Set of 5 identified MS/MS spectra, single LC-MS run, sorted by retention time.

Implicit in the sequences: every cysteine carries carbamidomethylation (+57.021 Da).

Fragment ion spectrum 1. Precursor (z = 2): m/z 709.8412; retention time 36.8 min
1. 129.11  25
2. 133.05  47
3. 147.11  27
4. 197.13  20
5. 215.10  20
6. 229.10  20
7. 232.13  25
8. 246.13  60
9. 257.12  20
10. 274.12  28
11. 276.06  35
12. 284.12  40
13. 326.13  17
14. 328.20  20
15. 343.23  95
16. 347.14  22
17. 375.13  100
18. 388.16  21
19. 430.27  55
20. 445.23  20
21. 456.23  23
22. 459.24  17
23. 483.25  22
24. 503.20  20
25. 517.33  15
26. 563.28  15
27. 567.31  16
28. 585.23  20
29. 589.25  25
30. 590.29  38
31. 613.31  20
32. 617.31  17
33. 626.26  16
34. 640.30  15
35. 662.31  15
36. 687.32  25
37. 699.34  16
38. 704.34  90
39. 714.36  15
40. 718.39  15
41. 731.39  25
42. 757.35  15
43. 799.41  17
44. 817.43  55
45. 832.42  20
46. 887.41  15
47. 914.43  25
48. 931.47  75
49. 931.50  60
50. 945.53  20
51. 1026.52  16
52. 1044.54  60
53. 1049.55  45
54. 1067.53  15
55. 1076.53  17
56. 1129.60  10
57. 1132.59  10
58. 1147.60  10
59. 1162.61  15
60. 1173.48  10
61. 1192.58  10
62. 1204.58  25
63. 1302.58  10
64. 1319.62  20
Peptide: VDCLNINCSPVK
Conf.: 99%
Next best: none in contention
Cleavages seen: 11 of 11 | Protein match: Cytoplasmic dynein 2 heavy chain 1 (Dync2h1, Q45VK7) | Species: Mus musculus
Peaks accounted for:
1. 129.11  25 [unknown]
2. 133.05  47 [unknown]
3. 147.11  27 [y1]
4. 197.13  20 [internal PV]
5. 215.10  20 [b2]
6. 229.10  20 [unknown]
7. 232.13  25 [unknown]
8. 246.13  60 [unknown]
9. 257.12  20 [unknown]
10. 274.12  28 [unknown]
11. 276.06  35 [internal DC]
12. 284.12  40 [unknown]
13. 326.13  17 [unknown]
14. 328.20  20 [unknown]
15. 343.23  95 [y3]
16. 347.14  22 [a3]
17. 375.13  100 [b3]
18. 388.16  21 [internal CLN]
19. 430.27  55 [y4]
20. 445.23  20 [unknown]
21. 456.23  23 [unknown]
22. 459.24  17 [unknown]
23. 483.25  22 [unknown]
24. 503.20  20 [unknown]
25. 517.33  15 [unknown]
26. 563.28  15 [unknown]
27. 567.31  16 [unknown]
28. 585.23  20 [b5-NH3]
29. 589.25  25 [unknown]
30. 590.29  38 [y5]
31. 613.31  20 [unknown]
32. 617.31  17 [unknown]
33. 626.26  16 [unknown]
34. 640.30  15 [unknown]
35. 662.31  15 [unknown]
36. 687.32  25 [y6-NH3]
37. 699.34  16 [unknown]
38. 704.34  90 [y6]
39. 714.36  15 [unknown]
40. 718.39  15 [unknown]
41. 731.39  25 [unknown]
42. 757.35  15 [unknown]
43. 799.41  17 [y7-H2O]
44. 817.43  55 [y7]
45. 832.42  20 [unknown]
46. 887.41  15 [unknown]
47. 914.43  25 [y8-NH3]
48. 931.47  75 [y8]
49. 931.50  60 [unknown]
50. 945.53  20 [unknown]
51. 1026.52  16 [y9-H2O]
52. 1044.54  60 [y9]
53. 1049.55  45 [unknown]
54. 1067.53  15 [unknown]
55. 1076.53  17 [unknown]
56. 1129.60  10 [unknown]
57. 1132.59  10 [unknown]
58. 1147.60  10 [unknown]
59. 1162.61  15 [unknown]
60. 1173.48  10 [b10]
61. 1192.58  10 [unknown]
62. 1204.58  25 [y10]
63. 1302.58  10 [y11-NH3]
64. 1319.62  20 [y11]

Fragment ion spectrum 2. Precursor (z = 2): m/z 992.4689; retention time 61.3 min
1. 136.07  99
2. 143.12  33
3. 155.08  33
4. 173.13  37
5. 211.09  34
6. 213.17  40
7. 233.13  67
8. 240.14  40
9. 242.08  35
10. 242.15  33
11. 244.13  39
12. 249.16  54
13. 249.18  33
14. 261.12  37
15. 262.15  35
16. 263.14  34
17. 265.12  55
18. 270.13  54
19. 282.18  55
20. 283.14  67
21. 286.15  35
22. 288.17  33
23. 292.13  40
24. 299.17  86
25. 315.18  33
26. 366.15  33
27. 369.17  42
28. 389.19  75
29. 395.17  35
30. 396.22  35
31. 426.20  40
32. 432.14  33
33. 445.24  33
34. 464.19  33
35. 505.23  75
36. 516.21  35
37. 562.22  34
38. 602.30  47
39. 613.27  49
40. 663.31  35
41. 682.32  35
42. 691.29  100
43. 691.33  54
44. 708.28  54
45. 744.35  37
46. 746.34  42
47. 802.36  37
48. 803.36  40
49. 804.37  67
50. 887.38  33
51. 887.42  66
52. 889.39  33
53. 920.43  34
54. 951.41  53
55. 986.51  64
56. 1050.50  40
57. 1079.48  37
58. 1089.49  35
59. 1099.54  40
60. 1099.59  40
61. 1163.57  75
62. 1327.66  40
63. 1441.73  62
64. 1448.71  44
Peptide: YLDSGGDILVM[Oxidation]LGEGGESR
Conf.: 90%
Next best: none in contention
Cleavages seen: 8 of 18 | Protein match: Intraflagellar transport protein 52 homolog (Ift52, Q62559) | Species: Mus musculus
Peaks accounted for:
1. 136.07  99 [Imm-Y]
2. 143.12  33 [unknown]
3. 155.08  33 [unknown]
4. 173.13  37 [unknown]
5. 211.09  34 [unknown]
6. 213.17  40 [unknown]
7. 233.13  67 [unknown]
8. 240.14  40 [unknown]
9. 242.08  35 [unknown]
10. 242.15  33 [unknown]
11. 244.13  39 [unknown]
12. 249.16  54 [a2]
13. 249.18  33 [unknown]
14. 261.12  37 [unknown]
15. 262.15  35 [y2]
16. 263.14  34 [unknown]
17. 265.12  55 [unknown]
18. 270.13  54 [unknown]
19. 282.18  55 [unknown]
20. 283.14  67 [unknown]
21. 286.15  35 [unknown]
22. 288.17  33 [unknown]
23. 292.13  40 [unknown]
24. 299.17  86 [unknown]
25. 315.18  33 [unknown]
26. 366.15  33 [unknown]
27. 369.17  42 [unknown]
28. 389.19  75 [unknown]
29. 395.17  35 [unknown]
30. 396.22  35 [unknown]
31. 426.20  40 [unknown]
32. 432.14  33 [unknown]
33. 445.24  33 [unknown]
34. 464.19  33 [unknown]
35. 505.23  75 [y5]
36. 516.21  35 [unknown]
37. 562.22  34 [unknown]
38. 602.30  47 [unknown]
39. 613.27  49 [unknown]
40. 663.31  35 [unknown]
41. 682.32  35 [unknown]
42. 691.29  100 [unknown]
43. 691.33  54 [unknown]
44. 708.28  54 [b7]
45. 744.35  37 [y15-H2O++]
46. 746.34  42 [unknown]
47. 802.36  37 [unknown]
48. 803.36  40 [b8-H2O]
49. 804.37  67 [y8]
50. 887.38  33 [unknown]
51. 887.42  66 [y9-CH4SO]
52. 889.39  33 [unknown]
53. 920.43  34 [unknown]
54. 951.41  53 [y9]
55. 986.51  64 [unknown]
56. 1050.50  40 [y10]
57. 1079.48  37 [unknown]
58. 1089.49  35 [unknown]
59. 1099.54  40 [unknown]
60. 1099.59  40 [unknown]
61. 1163.57  75 [y11]
62. 1327.66  40 [unknown]
63. 1441.73  62 [unknown]
64. 1448.71  44 [y14]

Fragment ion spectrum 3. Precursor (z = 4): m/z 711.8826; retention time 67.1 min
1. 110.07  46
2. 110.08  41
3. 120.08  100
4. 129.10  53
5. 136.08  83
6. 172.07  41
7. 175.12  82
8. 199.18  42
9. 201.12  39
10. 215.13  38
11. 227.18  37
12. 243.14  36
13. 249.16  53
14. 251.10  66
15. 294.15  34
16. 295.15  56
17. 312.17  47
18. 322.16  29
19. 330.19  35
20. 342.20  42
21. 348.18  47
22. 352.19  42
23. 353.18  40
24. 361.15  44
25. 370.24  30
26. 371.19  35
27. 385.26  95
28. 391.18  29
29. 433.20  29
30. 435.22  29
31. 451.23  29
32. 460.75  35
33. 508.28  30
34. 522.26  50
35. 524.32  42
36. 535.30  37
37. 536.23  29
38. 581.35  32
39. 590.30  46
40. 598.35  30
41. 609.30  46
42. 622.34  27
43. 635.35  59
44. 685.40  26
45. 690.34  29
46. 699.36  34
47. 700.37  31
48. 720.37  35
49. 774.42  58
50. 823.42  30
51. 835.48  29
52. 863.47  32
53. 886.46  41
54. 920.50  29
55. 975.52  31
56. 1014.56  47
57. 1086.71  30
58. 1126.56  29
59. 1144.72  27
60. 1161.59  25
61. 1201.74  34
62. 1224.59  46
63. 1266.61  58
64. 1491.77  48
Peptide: ILSPSHLSFIQELLSGSDESYRPLR
Conf.: 90%
Next best: none in contention
Cleavages seen: 9 of 24 | Protein match: Serine/threonine-protein kinase 36 (Stk36, Q69ZM6) | Species: Mus musculus
Peaks accounted for:
1. 110.07  46 [unknown]
2. 110.08  41 [unknown]
3. 120.08  100 [Imm-F]
4. 129.10  53 [unknown]
5. 136.08  83 [Imm-Y]
6. 172.07  41 [unknown]
7. 175.12  82 [y1]
8. 199.18  42 [a2]
9. 201.12  39 [unknown]
10. 215.13  38 [unknown]
11. 227.18  37 [b2]
12. 243.14  36 [unknown]
13. 249.16  53 [unknown]
14. 251.10  66 [unknown]
15. 294.15  34 [unknown]
16. 295.15  56 [unknown]
17. 312.17  47 [unknown]
18. 322.16  29 [unknown]
19. 330.19  35 [unknown]
20. 342.20  42 [unknown]
21. 348.18  47 [unknown]
22. 352.19  42 [unknown]
23. 353.18  40 [internal IQE-H2O]
24. 361.15  44 [unknown]
25. 370.24  30 [unknown]
26. 371.19  35 [internal IQE]
27. 385.26  95 [y3]
28. 391.18  29 [unknown]
29. 433.20  29 [unknown]
30. 435.22  29 [unknown]
31. 451.23  29 [unknown]
32. 460.75  35 [y7++]
33. 508.28  30 [unknown]
34. 522.26  50 [unknown]
35. 524.32  42 [unknown]
36. 535.30  37 [unknown]
37. 536.23  29 [unknown]
38. 581.35  32 [unknown]
39. 590.30  46 [y10++]
40. 598.35  30 [unknown]
41. 609.30  46 [unknown]
42. 622.34  27 [unknown]
43. 635.35  59 [b6]
44. 685.40  26 [unknown]
45. 690.34  29 [y12++]
46. 699.36  34 [unknown]
47. 700.37  31 [unknown]
48. 720.37  35 [unknown]
49. 774.42  58 [y6-NH3]
50. 823.42  30 [unknown]
51. 835.48  29 [b8]
52. 863.47  32 [unknown]
53. 886.46  41 [unknown]
54. 920.50  29 [y7]
55. 975.52  31 [unknown]
56. 1014.56  47 [unknown]
57. 1086.71  30 [unknown]
58. 1126.56  29 [unknown]
59. 1144.72  27 [unknown]
60. 1161.59  25 [unknown]
61. 1201.74  34 [unknown]
62. 1224.59  46 [unknown]
63. 1266.61  58 [y11]
64. 1491.77  48 [unknown]

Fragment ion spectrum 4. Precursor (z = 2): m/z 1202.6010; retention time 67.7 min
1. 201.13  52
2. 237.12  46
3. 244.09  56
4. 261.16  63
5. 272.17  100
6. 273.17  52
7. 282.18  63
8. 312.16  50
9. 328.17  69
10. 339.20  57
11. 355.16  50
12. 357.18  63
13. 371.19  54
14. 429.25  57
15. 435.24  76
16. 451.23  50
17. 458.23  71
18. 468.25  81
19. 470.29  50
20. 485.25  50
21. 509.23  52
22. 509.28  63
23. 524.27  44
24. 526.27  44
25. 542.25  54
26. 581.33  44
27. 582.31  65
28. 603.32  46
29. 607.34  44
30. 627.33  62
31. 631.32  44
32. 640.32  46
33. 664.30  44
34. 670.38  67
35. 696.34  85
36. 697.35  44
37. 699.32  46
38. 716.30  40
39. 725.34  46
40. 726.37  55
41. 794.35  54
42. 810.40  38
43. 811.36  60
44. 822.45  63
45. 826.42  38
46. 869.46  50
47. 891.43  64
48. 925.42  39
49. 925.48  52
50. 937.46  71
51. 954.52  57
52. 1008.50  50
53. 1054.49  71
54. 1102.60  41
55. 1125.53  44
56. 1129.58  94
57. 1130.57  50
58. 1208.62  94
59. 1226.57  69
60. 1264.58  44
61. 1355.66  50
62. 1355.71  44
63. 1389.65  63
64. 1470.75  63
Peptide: VGELASLPFTYTAEVTSETFNK
Conf.: 90%
Next best: none in contention
Cleavages seen: 8 of 21 | Protein match: Zinc finger MYND domain-containing protein 15 (Zmynd15, Q8C0R7) | Species: Mus musculus
Peaks accounted for:
1. 201.13  52 [unknown]
2. 237.12  46 [unknown]
3. 244.09  56 [unknown]
4. 261.16  63 [y2]
5. 272.17  100 [unknown]
6. 273.17  52 [unknown]
7. 282.18  63 [unknown]
8. 312.16  50 [unknown]
9. 328.17  69 [unknown]
10. 339.20  57 [unknown]
11. 355.16  50 [unknown]
12. 357.18  63 [unknown]
13. 371.19  54 [unknown]
14. 429.25  57 [unknown]
15. 435.24  76 [unknown]
16. 451.23  50 [unknown]
17. 458.23  71 [unknown]
18. 468.25  81 [unknown]
19. 470.29  50 [unknown]
20. 485.25  50 [unknown]
21. 509.23  52 [unknown]
22. 509.28  63 [y4]
23. 524.27  44 [unknown]
24. 526.27  44 [unknown]
25. 542.25  54 [unknown]
26. 581.33  44 [unknown]
27. 582.31  65 [unknown]
28. 603.32  46 [unknown]
29. 607.34  44 [unknown]
30. 627.33  62 [unknown]
31. 631.32  44 [unknown]
32. 640.32  46 [unknown]
33. 664.30  44 [unknown]
34. 670.38  67 [b7]
35. 696.34  85 [unknown]
36. 697.35  44 [unknown]
37. 699.32  46 [unknown]
38. 716.30  40 [unknown]
39. 725.34  46 [y6]
40. 726.37  55 [unknown]
41. 794.35  54 [unknown]
42. 810.40  38 [unknown]
43. 811.36  60 [unknown]
44. 822.45  63 [unknown]
45. 826.42  38 [unknown]
46. 869.46  50 [unknown]
47. 891.43  64 [unknown]
48. 925.42  39 [unknown]
49. 925.48  52 [y8]
50. 937.46  71 [unknown]
51. 954.52  57 [unknown]
52. 1008.50  50 [unknown]
53. 1054.49  71 [y9]
54. 1102.60  41 [unknown]
55. 1125.53  44 [y10]
56. 1129.58  94 [unknown]
57. 1130.57  50 [unknown]
58. 1208.62  94 [unknown]
59. 1226.57  69 [unknown]
60. 1264.58  44 [unknown]
61. 1355.66  50 [unknown]
62. 1355.71  44 [unknown]
63. 1389.65  63 [y12]
64. 1470.75  63 [unknown]

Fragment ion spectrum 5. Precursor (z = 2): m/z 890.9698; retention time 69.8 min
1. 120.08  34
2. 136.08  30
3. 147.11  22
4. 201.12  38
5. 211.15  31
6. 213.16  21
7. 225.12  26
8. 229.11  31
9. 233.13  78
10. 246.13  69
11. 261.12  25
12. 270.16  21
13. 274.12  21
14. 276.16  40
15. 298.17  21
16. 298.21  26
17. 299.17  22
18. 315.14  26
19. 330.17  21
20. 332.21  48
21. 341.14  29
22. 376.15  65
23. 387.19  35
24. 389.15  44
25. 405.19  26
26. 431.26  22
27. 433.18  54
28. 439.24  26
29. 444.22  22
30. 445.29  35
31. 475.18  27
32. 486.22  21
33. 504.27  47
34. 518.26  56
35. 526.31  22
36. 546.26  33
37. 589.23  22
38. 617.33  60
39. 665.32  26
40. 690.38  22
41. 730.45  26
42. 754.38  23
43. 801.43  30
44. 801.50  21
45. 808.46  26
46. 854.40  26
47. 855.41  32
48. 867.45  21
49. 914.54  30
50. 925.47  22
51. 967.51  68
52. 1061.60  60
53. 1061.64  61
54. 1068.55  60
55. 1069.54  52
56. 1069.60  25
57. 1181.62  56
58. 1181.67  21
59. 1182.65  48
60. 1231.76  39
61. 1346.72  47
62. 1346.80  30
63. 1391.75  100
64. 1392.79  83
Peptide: SSPYDGLFIALLVEEK
Conf.: 85%
Next best: anything else 15%
Cleavages seen: 7 of 15 | Protein match: Glycoprotein endo-alpha-1,2-mannosidase (Manea, Q6NXH2) | Species: Mus musculus
Peaks accounted for:
1. 120.08  34 [Imm-F]
2. 136.08  30 [unknown]
3. 147.11  22 [y1]
4. 201.12  38 [unknown]
5. 211.15  31 [unknown]
6. 213.16  21 [unknown]
7. 225.12  26 [unknown]
8. 229.11  31 [unknown]
9. 233.13  78 [unknown]
10. 246.13  69 [unknown]
11. 261.12  25 [unknown]
12. 270.16  21 [unknown]
13. 274.12  21 [unknown]
14. 276.16  40 [y2]
15. 298.17  21 [unknown]
16. 298.21  26 [unknown]
17. 299.17  22 [unknown]
18. 315.14  26 [unknown]
19. 330.17  21 [unknown]
20. 332.21  48 [unknown]
21. 341.14  29 [unknown]
22. 376.15  65 [unknown]
23. 387.19  35 [y3-H2O]
24. 389.15  44 [unknown]
25. 405.19  26 [y3]
26. 431.26  22 [unknown]
27. 433.18  54 [unknown]
28. 439.24  26 [unknown]
29. 444.22  22 [unknown]
30. 445.29  35 [unknown]
31. 475.18  27 [unknown]
32. 486.22  21 [unknown]
33. 504.27  47 [y4]
34. 518.26  56 [unknown]
35. 526.31  22 [unknown]
36. 546.26  33 [unknown]
37. 589.23  22 [b6-H2O]
38. 617.33  60 [unknown]
39. 665.32  26 [unknown]
40. 690.38  22 [unknown]
41. 730.45  26 [y6]
42. 754.38  23 [unknown]
43. 801.43  30 [unknown]
44. 801.50  21 [unknown]
45. 808.46  26 [unknown]
46. 854.40  26 [unknown]
47. 855.41  32 [unknown]
48. 867.45  21 [unknown]
49. 914.54  30 [y8]
50. 925.47  22 [unknown]
51. 967.51  68 [unknown]
52. 1061.60  60 [unknown]
53. 1061.64  61 [y9]
54. 1068.55  60 [unknown]
55. 1069.54  52 [unknown]
56. 1069.60  25 [unknown]
57. 1181.62  56 [unknown]
58. 1181.67  21 [unknown]
59. 1182.65  48 [unknown]
60. 1231.76  39 [unknown]
61. 1346.72  47 [unknown]
62. 1346.80  30 [unknown]
63. 1391.75  100 [unknown]
64. 1392.79  83 [unknown]

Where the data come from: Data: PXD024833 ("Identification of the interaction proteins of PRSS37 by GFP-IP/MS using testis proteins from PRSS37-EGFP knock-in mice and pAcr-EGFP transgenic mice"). The analysed material came from Mus musculus. The study seeks interaction partners of the testis serine protease PRSS37. GFP immunoprecipitations from testis lysates of PRSS37-EGFP knock-in heterozygous mice (three) were compared with those from pAcr-EGFP transgenic mice (three), which served as negative controls for nonspecific binding to anti-GFP beads. The sample: material: testis; genotype: PRSS37-EGFP knock-in heterozygous; extract: anti-GFP immunoprecipitation. Peptides were produced with trypsin as the protease. Mass spectrometer used: TripleTOF 5600.